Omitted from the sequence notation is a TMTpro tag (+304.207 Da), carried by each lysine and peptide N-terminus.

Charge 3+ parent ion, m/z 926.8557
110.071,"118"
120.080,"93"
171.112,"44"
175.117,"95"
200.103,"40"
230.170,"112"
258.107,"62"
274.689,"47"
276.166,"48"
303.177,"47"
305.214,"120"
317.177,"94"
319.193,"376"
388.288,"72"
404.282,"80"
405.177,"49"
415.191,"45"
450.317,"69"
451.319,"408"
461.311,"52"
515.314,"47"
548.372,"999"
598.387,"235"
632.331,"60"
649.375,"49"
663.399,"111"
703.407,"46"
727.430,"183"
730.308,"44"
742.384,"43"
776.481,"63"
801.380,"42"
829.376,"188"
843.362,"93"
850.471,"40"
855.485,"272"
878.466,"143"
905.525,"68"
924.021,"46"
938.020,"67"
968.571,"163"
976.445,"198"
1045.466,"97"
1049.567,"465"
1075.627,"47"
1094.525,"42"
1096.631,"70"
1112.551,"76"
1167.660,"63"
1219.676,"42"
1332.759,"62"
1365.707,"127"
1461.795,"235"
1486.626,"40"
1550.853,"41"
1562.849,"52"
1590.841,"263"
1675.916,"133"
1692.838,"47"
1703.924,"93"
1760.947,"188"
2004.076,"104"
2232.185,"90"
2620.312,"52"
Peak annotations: Imm-F 120.080, internal-LG 171.112, y2^2+ 274.689, cleaved tag 305.214, y1 451.319, b1 461.311, y2 548.372, y3 663.399, y4 776.481, y5 905.525, b6 1049.567, y7 1075.627, b8 1219.676, b9 1332.759, b10 1461.795, a11 1562.849, b11 1590.841, b12 1703.924, b13 1760.947
Proposed peptide: RPFTQN(deam)LGLEELGIELDPK [fairly confident]; or RPFTQ(deam)NLGLEELGIELDPK [doubtful]
The site of the modification is ambiguous.
Mods: deamidation on N6
Molecular formula: C113[13C]14H206N26[15N]4O38
Bond coverage: 13 of 18
From protein: Dihydrolipoyl dehydrogenase, mitochondrial (Dld, O08749)
Organism: Mus musculus
Neutral mass: 2777.545 Da
Residues the ladder does not order: P2-N6, L7-G8

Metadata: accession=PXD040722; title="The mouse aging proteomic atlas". Taxonomy: Mus musculus. Recorded for this sample: strain: C57BL/6J; genotype: wild type; mixed in run: ages 6, 15, 24 and 30 months. Proteins were subjected to digestion with trypsin. Acquired on Orbitrap Fusion Lumos.